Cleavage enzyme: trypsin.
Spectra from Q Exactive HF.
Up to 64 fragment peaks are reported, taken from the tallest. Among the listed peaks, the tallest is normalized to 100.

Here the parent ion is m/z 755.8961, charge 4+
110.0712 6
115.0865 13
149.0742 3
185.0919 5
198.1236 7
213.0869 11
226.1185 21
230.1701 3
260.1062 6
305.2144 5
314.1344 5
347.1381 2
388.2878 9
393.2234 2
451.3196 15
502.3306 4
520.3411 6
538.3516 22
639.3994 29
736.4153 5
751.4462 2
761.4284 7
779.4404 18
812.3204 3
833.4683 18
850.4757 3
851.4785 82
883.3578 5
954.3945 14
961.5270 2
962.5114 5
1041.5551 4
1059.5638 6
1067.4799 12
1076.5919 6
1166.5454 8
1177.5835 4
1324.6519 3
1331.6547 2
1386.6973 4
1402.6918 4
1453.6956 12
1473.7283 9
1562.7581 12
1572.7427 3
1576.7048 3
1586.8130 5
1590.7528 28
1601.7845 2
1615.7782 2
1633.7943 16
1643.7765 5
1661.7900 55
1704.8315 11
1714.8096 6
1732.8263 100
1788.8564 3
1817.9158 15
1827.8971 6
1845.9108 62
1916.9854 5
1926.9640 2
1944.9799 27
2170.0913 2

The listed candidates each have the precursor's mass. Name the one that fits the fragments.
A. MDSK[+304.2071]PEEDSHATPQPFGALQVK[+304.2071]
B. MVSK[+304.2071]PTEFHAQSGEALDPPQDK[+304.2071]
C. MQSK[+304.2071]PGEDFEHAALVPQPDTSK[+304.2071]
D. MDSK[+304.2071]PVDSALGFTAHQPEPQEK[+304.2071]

MQSK[+304.2071]PGEDFEHAALVPQPDTSK[+304.2071], candidate C. Matched b and y ions by option: 1 for A, 1 for B, 17 for C and 2 for D.

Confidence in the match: 99%
Matched peaks: 110.0712 -> imm. H | 185.0919 -> PD-CO internal | 198.1236 -> PQ-CO internal | 213.0869 -> PD internal | 226.1185 -> PQ internal | 260.1062 -> b(2) | 305.2144 -> whole tag | 314.1344 -> PDT internal | 347.1381 -> b(3) | 393.2234 -> HAAL internal | 451.3196 -> y(1) | 520.3411 -> y(2)-H2O | 538.3516 -> y(2) | 639.3994 -> y(3) | 736.4153 -> y(4)-H2O | 751.4462 -> a(4) | 761.4284 -> b(4)-H2O | 779.4404 -> b(4) | 833.4683 -> y(5)-H2O | 851.4785 -> y(5) | 961.5270 -> y(6)-H2O | 962.5114 -> y(6)-NH3 | 1059.5638 -> y(7)-NH3 | 1076.5919 -> y(7) | 1177.5835 -> b(8) | 1324.6519 -> b(9) | 1453.6956 -> b(10) | 1562.7581 -> a(11) | 1572.7427 -> b(11)-H2O | 1590.7528 -> b(11) | 1633.7943 -> a(12) | 1643.7765 -> b(12)-H2O | 1661.7900 -> b(12) | 1704.8315 -> a(13) | 1714.8096 -> b(13)-H2O | 1732.8263 -> b(13) | 1817.9158 -> a(14) | 1827.8971 -> b(14)-H2O | 1845.9108 -> b(14) | 1916.9854 -> a(15) | 1926.9640 -> b(15)-H2O | 1944.9799 -> b(15) | 2170.0913 -> b(17)